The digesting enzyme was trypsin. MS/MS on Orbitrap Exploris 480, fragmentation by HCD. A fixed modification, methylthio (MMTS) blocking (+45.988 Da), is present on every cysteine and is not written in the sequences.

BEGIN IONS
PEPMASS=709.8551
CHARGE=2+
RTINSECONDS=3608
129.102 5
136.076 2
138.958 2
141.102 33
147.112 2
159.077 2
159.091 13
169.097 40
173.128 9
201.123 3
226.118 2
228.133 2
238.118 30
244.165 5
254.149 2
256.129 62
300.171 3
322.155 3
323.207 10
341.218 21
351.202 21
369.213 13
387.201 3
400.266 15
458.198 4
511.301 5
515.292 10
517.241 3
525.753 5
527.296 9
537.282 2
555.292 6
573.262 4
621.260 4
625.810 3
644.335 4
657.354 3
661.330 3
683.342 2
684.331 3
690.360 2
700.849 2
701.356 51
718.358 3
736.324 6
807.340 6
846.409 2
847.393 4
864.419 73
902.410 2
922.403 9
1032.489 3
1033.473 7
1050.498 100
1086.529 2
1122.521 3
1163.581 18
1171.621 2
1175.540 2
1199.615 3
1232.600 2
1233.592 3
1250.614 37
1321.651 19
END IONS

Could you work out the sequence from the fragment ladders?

At charge 2+, a precursor m/z of 709.8551 gives a neutral mass of 1417.696 Da.

y ions: C-terminus first, starting mass water plus a proton (19.018):
y1 147.112: +128.094 = K
y2 244.165: +97.053 = P
y3 400.266: +156.101 = R
y4 515.292: +115.026 = D
y5 644.335: +129.043 = E
y6 701.356: +57.021 = G
y7 864.419: +163.063 = Y
y8 1050.498: +186.079 = W
y9 1163.581: +113.083 = L/I
y10 1250.614: +87.033 = S
y11 1321.651: +71.037 = A
Subtract the last y ion from the whole peptide (MH+): 97.05 = P

For the b series, read from the N-terminus and start from a proton (1.007):
b2 169.097: +168.090 = a gap that could be A + P
b3 256.129: +87.032 = S
b4 369.213: +113.084 = L/I
b5 555.292: +186.079 = W
b6 718.358: +163.066 = Y
b? 1175.540: +457.182 = residues left unassigned
Delta (MH+ - H2O - last b): 225.15 = a gap that could be K + P

The sequence assigned to this spectrum is PASIWYGEDRPK, and its computed mass is 1417.699 Da. The masses do not tell L from I, so that choice is not read from the ladders.

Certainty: firm, 99%
What each peak is: 129.102 is y1-H2O | 136.076 is immonium Y | 141.102 is a2 | 147.112 is y1 | 159.077 is internal AS | 159.091 is immonium W | 169.097 is b2 | 173.128 is internal SI-CO | 201.123 is internal SI | 228.133 is a3 | 238.118 is b3-H2O | 244.165 is y2 | 256.129 is b3 | 300.171 is internal IW | 341.218 is a4 | 351.202 is b4-H2O | 369.213 is b4 | 387.201 is internal SIW | 400.266 is y3 | 458.198 is internal GEDR | 515.292 is y4 | 517.241 is y8-NH3²⁺ | 525.753 is y8²⁺ | 527.296 is a5 | 537.282 is b5-H2O | 555.292 is b5 | 625.810 is y10²⁺ | 644.335 is y5 | 661.330 is y11²⁺ | 683.342 is y6-H2O | 684.331 is y6-NH3 | 690.360 is a6 | 700.849 is parent-H2O²⁺ | 701.356 is y6 | 718.358 is b6 | 846.409 is y7-H2O | 847.393 is y7-NH3 | 864.419 is y7 | 1032.489 is y8-H2O | 1033.473 is y8-NH3 | 1050.498 is y8 | 1163.581 is y9 | 1175.540 is b10 | 1232.600 is y10-H2O | 1233.592 is y10-NH3 | 1250.614 is y10 | 1321.651 is y11